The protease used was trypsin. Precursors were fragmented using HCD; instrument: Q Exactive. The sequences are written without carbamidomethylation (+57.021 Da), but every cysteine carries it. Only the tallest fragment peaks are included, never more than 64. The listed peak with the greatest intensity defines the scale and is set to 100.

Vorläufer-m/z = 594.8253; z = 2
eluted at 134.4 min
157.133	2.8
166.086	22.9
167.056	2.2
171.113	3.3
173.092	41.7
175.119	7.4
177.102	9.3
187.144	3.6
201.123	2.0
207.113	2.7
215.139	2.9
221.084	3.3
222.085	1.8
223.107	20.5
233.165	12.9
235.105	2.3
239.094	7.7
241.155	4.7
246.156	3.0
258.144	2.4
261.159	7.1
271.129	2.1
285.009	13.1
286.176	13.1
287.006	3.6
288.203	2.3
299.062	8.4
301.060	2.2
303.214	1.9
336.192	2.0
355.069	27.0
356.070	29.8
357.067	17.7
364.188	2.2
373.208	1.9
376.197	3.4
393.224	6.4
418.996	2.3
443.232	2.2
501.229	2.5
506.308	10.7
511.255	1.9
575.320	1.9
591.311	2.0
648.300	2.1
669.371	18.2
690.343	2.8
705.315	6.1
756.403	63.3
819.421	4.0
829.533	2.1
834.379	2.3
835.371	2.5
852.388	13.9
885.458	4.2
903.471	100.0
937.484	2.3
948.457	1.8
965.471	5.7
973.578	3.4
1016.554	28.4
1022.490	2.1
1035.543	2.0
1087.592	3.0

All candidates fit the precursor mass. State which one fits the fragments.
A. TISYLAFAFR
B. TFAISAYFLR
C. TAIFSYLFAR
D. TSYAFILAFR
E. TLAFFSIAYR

Which one? C, TAIFSYLFAR.

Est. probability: 0.99
Explained peaks:
173.092	b2
175.119	y1
207.113	int FS-CO
233.165	int IF-CO
235.105	int FS
246.156	y2
261.159	int IF
286.176	b3
364.188	int SYL
376.197	y3-NH3
393.224	y3
443.232	y7-H2O++
506.308	y4
511.255	int IFSY
669.371	y5
756.403	y6
885.458	y7-H2O
903.471	y7
1016.554	y8
1087.592	y9